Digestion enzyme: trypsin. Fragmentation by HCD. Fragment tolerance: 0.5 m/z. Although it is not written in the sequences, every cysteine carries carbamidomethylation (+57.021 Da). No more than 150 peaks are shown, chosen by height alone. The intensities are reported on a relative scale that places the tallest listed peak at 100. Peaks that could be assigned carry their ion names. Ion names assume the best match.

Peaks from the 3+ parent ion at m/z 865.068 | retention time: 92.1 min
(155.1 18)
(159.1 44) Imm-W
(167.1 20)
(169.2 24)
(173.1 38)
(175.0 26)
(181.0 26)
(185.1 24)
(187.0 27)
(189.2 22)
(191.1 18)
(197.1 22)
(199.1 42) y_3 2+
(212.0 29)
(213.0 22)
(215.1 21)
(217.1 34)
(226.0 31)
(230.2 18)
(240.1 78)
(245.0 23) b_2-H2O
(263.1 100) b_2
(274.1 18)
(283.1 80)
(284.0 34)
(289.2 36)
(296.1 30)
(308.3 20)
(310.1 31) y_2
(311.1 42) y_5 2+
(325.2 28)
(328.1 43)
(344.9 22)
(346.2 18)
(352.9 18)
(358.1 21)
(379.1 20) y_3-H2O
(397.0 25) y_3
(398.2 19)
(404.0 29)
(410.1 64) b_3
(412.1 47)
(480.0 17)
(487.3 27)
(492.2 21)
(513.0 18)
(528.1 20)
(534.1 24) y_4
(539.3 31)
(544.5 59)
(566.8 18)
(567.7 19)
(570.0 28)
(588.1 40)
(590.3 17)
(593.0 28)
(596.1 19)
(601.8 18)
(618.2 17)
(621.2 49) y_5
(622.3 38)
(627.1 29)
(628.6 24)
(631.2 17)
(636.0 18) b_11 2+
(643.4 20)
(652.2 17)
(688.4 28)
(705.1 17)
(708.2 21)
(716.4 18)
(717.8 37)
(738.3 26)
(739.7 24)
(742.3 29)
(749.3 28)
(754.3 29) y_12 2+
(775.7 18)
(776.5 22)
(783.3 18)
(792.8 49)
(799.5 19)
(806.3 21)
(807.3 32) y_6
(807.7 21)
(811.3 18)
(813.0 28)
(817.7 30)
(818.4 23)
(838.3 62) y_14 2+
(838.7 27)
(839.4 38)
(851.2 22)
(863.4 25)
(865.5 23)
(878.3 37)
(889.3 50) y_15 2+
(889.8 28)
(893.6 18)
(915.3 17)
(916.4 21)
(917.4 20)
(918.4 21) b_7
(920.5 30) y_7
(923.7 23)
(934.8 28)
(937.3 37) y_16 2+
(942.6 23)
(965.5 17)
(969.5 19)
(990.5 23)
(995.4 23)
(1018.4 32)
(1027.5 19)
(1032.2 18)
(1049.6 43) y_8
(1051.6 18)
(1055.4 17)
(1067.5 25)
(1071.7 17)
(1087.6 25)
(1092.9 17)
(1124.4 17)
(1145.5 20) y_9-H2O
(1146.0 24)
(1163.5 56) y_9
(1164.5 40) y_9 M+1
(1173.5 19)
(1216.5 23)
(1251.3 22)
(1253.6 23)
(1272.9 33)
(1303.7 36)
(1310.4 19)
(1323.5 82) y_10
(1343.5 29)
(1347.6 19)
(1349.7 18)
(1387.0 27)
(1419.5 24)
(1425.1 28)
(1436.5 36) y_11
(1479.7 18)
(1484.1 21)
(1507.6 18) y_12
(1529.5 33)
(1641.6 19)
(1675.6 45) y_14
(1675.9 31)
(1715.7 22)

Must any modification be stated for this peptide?
The answer is no.

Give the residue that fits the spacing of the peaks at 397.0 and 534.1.
The gap equals 137.1 and corresponds to histidine (H), which has a residue mass of 137.1.

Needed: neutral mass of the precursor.
The value is 2592.182 Da, the product of (m/z − 1.00728) and 3.

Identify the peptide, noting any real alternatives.
1. FDFYFPTPAALCNEIWSHSYK (confidence 0.99)

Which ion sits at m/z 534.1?
Assignment for m/z 534.1: y_4, i.e. the last 4 residues (HSYK), charge 1+.

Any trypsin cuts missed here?
None present.

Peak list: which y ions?
y2, y3, y4, y5, y6, y7, y8, y9, y10, y11, y12, y14, y15 and y16.

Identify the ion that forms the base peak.
m/z 263.1 represents b_2, namely the first 2 residues (FD), charge 1+.